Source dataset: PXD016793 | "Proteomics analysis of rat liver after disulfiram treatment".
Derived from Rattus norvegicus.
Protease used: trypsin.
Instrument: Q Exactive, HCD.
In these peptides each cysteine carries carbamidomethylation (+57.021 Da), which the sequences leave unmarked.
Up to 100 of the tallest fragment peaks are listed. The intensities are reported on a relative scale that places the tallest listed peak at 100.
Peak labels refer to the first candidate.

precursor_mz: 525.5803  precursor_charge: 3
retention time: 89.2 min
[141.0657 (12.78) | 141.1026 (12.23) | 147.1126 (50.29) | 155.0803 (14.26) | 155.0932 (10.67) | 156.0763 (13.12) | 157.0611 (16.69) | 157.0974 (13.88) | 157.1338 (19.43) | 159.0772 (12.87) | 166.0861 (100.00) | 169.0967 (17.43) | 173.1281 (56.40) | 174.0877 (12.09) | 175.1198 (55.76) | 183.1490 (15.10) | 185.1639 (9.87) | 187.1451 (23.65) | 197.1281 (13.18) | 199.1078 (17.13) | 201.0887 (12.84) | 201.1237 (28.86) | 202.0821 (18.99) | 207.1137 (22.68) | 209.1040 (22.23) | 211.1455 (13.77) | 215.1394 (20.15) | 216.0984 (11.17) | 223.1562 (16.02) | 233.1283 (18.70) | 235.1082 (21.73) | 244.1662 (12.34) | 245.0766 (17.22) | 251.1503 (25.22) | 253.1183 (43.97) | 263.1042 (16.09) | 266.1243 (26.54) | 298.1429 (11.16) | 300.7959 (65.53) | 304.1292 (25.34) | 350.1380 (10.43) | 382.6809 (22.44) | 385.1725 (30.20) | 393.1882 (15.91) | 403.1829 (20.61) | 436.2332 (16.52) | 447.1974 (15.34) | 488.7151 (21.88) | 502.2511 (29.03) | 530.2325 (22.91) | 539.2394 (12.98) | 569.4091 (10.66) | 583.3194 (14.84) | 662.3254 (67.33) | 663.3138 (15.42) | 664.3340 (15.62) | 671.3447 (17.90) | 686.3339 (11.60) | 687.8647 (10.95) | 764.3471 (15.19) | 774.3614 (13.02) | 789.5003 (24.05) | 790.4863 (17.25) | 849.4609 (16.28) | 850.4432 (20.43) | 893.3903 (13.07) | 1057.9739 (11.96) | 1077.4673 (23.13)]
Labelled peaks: 166.0861 is y1 | 235.1082 is y2-H2O | 253.1183 is y2 | 266.1243 is b2 | 350.1380 is y3-NH3 | 382.6809 is b6++ | 385.1725 is b3-H2O | 403.1829 is b3 | 447.1974 is b7++ | 488.7151 is b8-H2O++ | 502.2511 is b4 | 539.2394 is b9-H2O++ | 664.3340 is y6-H2O | 764.3471 is b6 | 893.3903 is b7 | 1077.4673 is b9-H2O
Assignment: HQHVFDETTLNSF
Estimated probability: 99%
Modifications: none
Monoisotopic mass: 1573.7161 Da
Error: +1.9 ppm
Bonds covered: 7 of 12
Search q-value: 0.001
Protein: Fumarylacetoacetase (Fah, P25093)
Residues: 58-70
Measured neutral mass: 1573.719 Da
Termini: one end was not made by the enzyme
Order not shown by the fragments: H1-Q2, F5-D6, T8-N11